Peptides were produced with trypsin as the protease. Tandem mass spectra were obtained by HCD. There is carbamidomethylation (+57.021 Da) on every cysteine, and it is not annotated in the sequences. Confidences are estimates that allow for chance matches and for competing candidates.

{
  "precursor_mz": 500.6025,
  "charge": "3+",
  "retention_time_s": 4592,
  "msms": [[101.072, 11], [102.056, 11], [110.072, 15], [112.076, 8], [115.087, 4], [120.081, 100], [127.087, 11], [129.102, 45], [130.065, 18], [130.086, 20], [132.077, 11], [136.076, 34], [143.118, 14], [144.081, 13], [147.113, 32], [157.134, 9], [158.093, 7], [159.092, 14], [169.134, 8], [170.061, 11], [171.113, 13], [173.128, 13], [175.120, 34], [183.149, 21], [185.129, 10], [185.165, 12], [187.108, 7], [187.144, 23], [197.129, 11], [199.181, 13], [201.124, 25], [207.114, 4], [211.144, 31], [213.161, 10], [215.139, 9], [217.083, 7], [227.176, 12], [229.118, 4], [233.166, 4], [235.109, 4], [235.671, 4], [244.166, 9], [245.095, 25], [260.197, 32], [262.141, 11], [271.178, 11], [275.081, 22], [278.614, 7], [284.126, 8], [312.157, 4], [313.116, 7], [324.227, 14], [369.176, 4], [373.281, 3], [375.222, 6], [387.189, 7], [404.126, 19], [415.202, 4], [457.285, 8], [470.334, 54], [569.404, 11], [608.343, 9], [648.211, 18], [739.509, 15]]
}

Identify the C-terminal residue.
Lysine [K].

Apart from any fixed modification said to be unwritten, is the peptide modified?
Yes. The peptide carries the following: oxidation on M5.

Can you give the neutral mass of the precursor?
Evaluating 3 × (m/z − 1.00728) gives 1498.786 Da.

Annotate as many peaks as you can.
- 102.056: imm(E)
- 129.102: y(1)-H2O
- 130.086: y(1)-NH3
- 147.113: y(1)
- 187.144: y(3)++
- 235.671: y(4)++
- 260.197: y(2)
- 275.081: b(2)
- 324.227: int(PIL)
- 373.281: y(3)
- 404.126: b(3)
- 415.202: int(PM(ox)IG)
- 470.334: y(4)
- 569.404: y(5)
- 648.211: b(5)
- 739.509: y(7)

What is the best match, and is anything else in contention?
NCEPM(ox)IGLVPILK (confidence 99%)